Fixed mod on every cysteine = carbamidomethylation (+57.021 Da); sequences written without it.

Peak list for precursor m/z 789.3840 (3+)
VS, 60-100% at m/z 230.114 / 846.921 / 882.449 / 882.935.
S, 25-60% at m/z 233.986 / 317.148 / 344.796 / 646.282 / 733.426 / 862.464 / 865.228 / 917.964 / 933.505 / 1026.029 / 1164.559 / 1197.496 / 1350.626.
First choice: TGASTNAATNKGQCAAEGATKGATK (0.90)
Error: +0.4 ppm
Matched intensity: 61%
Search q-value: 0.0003
Precursor neutral mass: 2365.130 Da
Interpreted peaks:
- b3+, 230.11
- b4+, 317.15
- y8+, 733.43
- y17++, 846.92
- y9+, 862.46
- y18++, 882.45
- y19++, 917.96
- y10+, 933.51
- y12+, 1164.56

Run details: Experimental condition: organism: Plasmodium falciparum. Proteolysis was carried out with trypsin. Fragment ions were generated by HCD.